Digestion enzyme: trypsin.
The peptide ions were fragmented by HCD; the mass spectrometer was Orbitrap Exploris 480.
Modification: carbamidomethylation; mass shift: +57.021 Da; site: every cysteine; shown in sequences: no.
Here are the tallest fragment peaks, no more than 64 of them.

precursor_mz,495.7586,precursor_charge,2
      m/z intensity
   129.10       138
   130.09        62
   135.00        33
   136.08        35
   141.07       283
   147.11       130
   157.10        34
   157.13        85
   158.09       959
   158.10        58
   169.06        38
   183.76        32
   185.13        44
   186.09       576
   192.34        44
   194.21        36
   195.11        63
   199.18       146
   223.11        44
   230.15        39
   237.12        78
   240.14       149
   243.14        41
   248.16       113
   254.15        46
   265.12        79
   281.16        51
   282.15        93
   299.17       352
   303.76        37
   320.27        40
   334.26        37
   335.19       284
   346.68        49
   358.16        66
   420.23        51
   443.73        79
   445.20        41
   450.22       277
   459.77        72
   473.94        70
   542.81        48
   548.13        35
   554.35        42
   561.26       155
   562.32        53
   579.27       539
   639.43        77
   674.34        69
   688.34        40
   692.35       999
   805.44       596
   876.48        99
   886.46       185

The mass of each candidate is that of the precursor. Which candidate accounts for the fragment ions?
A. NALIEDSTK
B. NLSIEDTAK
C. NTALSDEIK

Best fit: A
Tally of matched b and y ions: 11 for A, 2 for B and 2 for C.

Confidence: 99%
Annotation: 147.11 -> y1, 248.16 -> y2, 335.19 -> y3, 450.22 -> y4, 579.27 -> y5, 692.35 -> y6, 346.68 -> y6^2+, 805.44 -> y7, 876.48 -> y8, 186.09 -> b2, 299.17 -> b3, 129.10 -> y1-18, 130.09 -> y1-17, 230.15 -> y2-18, 561.26 -> y5-18, 674.34 -> y6-18, 169.06 -> b2-17, 281.16 -> b3-18, 282.15 -> b3-17, 158.09 -> a2, 157.13 -> internal-AL-28, 185.13 -> internal-AL, 243.14 -> internal-IE, 358.16 -> internal-IED, 445.20 -> internal-IEDS